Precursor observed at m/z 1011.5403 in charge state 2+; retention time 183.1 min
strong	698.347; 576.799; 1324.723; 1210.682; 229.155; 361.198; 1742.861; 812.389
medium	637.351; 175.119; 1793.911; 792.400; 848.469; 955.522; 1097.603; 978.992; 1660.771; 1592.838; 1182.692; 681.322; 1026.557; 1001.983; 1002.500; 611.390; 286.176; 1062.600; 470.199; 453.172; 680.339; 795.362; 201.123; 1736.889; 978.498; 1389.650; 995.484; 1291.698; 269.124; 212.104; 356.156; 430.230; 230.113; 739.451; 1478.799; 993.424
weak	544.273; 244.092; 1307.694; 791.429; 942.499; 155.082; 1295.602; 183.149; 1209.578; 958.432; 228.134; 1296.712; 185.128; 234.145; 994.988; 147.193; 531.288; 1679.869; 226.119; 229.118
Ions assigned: y2 at 229.155; y3 at 286.176; y5 at 430.230; y6 at 544.273; y8 at 698.347; y9 at 812.389; b5 at 611.390; b6 at 739.451; b8 at 955.522; b9 at 1026.557; b10 at 1097.603; b11 at 1210.682; b12 at 1324.723; b14 at 1478.799; b15 at 1592.838; b16 at 1679.869; b17 at 1736.889; b18 at 1793.911; y8-H2O at 680.339; y8-NH3 at 681.322; y9-NH3 at 795.362; y11-H2O at 978.498; b12-NH3 at 1307.694; a11 at 1182.692; internal-PG at 155.082; internal-AI at 185.128; internal-LD-CO at 201.123; internal-NP at 212.104; internal-IN at 228.134; internal-LD at 229.118; internal-QT at 230.113; internal-NPG at 269.124; internal-PGNS at 356.156; internal-PGNSGG at 470.199
Sequences that fit:
1) RLDLIQTDAAINPGNSGGPL [99%]
Molecular formula: C86H144N26O30; Error: +5.9 ppm; Explained intensity: 59%; Bonds covered: 12 of 19; Termini: one end was not made by the enzyme

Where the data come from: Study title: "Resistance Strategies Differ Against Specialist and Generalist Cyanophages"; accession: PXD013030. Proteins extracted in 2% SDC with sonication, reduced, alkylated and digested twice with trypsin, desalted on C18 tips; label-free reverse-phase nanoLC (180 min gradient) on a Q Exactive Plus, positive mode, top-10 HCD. Conditions of this sample: organism: Synechococcus; treatment: cyanophage infection. Proteolysis: trypsin. The fragments were produced by HCD.